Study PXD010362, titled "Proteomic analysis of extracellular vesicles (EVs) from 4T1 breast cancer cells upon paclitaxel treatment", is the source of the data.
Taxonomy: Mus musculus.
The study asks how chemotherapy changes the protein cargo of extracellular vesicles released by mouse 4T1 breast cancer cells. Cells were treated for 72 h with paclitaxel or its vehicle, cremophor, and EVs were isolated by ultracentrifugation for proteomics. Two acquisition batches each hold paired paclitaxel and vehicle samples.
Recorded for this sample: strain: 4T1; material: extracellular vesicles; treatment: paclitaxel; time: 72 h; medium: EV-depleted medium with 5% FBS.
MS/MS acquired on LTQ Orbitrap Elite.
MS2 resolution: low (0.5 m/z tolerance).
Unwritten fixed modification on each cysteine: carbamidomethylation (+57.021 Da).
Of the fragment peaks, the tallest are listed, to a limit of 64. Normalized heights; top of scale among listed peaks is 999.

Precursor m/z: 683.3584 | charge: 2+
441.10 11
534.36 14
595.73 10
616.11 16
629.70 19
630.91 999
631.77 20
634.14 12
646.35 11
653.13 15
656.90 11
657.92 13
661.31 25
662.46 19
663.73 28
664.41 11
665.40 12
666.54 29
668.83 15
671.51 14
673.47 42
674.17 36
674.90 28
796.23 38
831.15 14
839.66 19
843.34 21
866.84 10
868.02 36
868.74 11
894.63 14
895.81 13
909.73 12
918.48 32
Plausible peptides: unassigned
Precursor neutral mass: 1364.702 Da